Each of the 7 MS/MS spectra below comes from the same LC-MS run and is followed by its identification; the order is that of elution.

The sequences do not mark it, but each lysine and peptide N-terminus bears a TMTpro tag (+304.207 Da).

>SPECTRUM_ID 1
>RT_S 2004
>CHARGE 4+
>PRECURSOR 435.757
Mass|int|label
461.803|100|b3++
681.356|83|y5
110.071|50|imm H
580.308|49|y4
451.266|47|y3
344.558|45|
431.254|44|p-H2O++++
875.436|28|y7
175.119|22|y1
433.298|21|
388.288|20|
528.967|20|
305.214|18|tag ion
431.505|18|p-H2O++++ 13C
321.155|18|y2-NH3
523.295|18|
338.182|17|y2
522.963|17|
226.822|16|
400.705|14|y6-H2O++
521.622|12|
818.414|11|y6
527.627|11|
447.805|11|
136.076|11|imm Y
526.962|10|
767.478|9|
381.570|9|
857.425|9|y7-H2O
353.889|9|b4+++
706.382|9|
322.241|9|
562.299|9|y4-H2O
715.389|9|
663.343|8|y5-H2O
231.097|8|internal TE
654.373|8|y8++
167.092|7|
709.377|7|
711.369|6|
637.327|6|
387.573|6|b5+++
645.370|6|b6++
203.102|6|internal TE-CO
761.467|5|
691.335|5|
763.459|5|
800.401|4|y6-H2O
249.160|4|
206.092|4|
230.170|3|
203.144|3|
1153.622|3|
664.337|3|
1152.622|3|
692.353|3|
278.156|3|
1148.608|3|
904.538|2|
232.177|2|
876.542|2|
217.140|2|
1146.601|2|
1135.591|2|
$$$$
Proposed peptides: {"QKGHTELYR": "very strong, 99%"}
Mods: only the fixed ones
Elemental formula: C65[13C]14H128N18[15N]4O21
Calculated mass: 1738.9975 Da
Explained intensity: 65%
Bond coverage: 8 of 8
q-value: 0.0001

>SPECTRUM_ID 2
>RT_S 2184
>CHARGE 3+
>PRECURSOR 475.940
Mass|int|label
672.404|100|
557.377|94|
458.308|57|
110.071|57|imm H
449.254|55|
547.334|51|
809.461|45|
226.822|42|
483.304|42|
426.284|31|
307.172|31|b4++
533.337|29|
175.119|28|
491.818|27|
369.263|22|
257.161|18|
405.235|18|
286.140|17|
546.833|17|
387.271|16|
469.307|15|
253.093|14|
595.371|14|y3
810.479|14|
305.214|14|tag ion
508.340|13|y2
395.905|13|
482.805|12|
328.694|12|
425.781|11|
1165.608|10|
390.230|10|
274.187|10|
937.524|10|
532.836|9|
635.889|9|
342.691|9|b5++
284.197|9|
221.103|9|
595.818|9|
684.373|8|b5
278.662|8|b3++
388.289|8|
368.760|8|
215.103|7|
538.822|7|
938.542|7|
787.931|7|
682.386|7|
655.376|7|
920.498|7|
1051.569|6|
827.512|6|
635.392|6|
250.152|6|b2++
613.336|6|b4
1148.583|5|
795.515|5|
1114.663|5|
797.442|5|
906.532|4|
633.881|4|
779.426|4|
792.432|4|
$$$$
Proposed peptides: {"HGGGAFSGK": "strong, 90%"}
Mods: only the fixed ones
Elemental formula: C51[13C]14H102N14[15N]4O17
Calculated mass: 1424.8021 Da
Explained intensity: 14%
Bond coverage: 6 of 8
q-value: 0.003
From protein: S-adenosylmethionine synthase (metK, Q6MPK2)
Apparently also in the isolation window: KNNQHDVAIVR/4 at m/z 476.28, with y1 175.119, y2 274.187, y3 387.271, y4 458.308, y5 557.377, y6 672.404, y7 809.461, y8 937.524, y9 1051.569, y10 1165.608

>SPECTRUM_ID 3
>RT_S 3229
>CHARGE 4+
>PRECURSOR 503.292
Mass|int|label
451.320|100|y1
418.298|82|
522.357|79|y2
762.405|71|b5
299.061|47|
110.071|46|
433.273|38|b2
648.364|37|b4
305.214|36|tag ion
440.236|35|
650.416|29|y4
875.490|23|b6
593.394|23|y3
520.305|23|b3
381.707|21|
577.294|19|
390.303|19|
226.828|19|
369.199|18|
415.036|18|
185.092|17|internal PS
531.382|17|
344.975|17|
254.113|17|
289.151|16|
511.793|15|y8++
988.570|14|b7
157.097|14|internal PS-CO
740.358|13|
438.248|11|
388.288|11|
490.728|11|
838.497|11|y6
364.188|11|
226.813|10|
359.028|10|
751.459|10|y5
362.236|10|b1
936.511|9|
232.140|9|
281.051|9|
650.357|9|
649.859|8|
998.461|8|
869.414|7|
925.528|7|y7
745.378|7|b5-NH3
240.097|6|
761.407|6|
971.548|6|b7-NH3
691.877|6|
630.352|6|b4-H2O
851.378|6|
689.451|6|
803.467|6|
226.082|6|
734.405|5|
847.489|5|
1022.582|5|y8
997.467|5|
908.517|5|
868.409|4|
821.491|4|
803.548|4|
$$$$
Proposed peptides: {"GASQNIIPSSTGAAK": "very strong, 99%"}
Mods: only the fixed ones
Elemental formula: C74[13C]14H150N20[15N]4O28
Calculated mass: 2009.1402 Da
Explained intensity: 49%
Bond coverage: 14 of 14
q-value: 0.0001
Apparently also in the isolation window: LLTGIHNEDTIEQYHAHGR/5 at m/z 502.46, with y2 232.140, y3 369.199, y4 440.236, b2 531.382, y5 577.294, b4 689.451, y6 740.358

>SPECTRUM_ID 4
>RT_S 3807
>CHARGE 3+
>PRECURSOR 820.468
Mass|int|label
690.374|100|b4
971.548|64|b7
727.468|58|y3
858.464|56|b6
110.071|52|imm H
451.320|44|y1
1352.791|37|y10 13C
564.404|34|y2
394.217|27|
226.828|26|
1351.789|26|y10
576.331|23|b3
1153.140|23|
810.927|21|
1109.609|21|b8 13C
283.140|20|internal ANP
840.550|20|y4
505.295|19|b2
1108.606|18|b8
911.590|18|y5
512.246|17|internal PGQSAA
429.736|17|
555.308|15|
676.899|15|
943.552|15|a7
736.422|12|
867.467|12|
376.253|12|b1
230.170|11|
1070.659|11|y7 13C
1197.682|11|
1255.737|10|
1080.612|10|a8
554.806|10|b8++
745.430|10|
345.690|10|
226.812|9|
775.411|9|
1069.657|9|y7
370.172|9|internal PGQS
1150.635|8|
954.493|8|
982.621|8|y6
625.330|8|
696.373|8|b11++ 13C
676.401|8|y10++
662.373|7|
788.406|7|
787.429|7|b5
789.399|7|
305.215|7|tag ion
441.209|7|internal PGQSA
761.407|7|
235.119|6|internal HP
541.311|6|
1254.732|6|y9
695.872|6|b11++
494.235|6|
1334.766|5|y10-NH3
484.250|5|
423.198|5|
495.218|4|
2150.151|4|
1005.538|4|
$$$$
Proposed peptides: {"AEANPALHPGQSAAIYLK": "very strong, 99%"}
Mods: only the fixed ones
Elemental formula: C99[13C]14H181N25[15N]4O31
Calculated mass: 2458.3829 Da
Explained intensity: 70%
Bond coverage: 16 of 17
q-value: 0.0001

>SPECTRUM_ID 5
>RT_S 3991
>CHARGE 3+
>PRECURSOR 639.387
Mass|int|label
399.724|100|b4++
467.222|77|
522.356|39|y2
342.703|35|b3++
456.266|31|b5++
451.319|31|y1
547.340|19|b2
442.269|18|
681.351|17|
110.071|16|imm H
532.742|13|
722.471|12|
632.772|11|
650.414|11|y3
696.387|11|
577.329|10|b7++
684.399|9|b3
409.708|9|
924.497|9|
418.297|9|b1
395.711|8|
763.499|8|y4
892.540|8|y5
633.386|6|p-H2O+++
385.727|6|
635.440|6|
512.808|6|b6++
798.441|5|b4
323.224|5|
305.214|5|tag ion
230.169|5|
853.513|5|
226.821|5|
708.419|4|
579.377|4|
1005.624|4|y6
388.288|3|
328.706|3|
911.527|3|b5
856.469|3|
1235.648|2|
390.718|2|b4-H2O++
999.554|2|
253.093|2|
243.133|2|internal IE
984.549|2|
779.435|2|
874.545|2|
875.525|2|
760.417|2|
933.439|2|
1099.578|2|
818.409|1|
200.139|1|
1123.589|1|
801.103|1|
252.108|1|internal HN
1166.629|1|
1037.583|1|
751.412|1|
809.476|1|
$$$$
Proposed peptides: {"LEHNIIELQAK": "very strong, 99%"}
Mods: only the fixed ones
Elemental formula: C74[13C]14H148N18[15N]4O24
Calculated mass: 1915.1388 Da
Explained intensity: 58%
Bond coverage: 10 of 10
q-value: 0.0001
Apparently also in the isolation window: DFGGHDMMSLAK/3 at m/z 639.67, with y3 635.440, b4 681.351, y4 722.471, b5 818.409, y5 853.513, b6 933.439, y6 984.549, y7 1099.578

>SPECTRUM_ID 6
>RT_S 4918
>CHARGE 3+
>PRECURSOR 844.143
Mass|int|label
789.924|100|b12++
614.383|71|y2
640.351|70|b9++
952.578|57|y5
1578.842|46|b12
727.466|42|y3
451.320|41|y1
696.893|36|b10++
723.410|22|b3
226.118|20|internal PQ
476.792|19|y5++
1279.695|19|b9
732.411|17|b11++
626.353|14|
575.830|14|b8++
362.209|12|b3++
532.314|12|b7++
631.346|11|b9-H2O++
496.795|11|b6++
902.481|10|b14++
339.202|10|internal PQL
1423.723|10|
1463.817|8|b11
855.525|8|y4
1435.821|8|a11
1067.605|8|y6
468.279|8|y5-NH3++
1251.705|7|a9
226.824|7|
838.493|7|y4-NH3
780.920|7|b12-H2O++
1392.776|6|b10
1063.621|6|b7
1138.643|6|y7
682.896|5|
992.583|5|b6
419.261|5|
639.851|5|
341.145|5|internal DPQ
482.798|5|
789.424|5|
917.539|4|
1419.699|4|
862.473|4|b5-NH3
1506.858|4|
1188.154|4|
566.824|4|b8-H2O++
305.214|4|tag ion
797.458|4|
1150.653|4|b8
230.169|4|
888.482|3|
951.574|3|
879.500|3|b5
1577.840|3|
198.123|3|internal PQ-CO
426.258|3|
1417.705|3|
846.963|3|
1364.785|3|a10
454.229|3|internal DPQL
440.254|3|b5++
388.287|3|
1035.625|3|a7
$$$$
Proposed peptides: {"RFDGVLASELADPQLYK": "very strong, 99%"}
Mods: only the fixed ones
Elemental formula: C103[13C]14H186N24[15N]4O33
Calculated mass: 2529.4088 Da
Explained intensity: 88%
Bond coverage: 13 of 16
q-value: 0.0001

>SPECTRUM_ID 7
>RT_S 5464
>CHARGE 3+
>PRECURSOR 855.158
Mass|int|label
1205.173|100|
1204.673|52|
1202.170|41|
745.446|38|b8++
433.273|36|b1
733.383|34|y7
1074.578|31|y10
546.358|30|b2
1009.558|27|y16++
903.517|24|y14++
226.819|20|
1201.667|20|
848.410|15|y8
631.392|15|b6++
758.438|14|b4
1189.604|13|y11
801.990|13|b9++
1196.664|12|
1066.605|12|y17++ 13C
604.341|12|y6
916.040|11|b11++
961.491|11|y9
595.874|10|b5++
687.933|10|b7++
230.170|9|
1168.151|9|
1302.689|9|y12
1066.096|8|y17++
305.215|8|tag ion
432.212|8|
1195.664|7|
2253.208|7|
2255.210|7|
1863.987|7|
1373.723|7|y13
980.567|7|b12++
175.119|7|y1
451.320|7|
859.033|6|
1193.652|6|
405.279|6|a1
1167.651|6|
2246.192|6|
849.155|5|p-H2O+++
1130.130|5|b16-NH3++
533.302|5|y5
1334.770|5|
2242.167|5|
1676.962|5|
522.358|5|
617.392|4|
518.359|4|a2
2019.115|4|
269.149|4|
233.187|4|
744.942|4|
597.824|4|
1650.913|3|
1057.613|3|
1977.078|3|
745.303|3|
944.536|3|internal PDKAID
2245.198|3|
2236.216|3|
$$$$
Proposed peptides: {"QLPDKAIDLIDEAASSIR": "very strong, 99%"}
Mods: only the fixed ones
Elemental formula: C100[13C]14H193N25[15N]4O36
Calculated mass: 2562.4514 Da
Explained intensity: 52%
Bond coverage: 13 of 17
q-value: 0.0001

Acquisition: The digest was prepared with trypsin. The mass spectrometer was Orbitrap Fusion Lumos.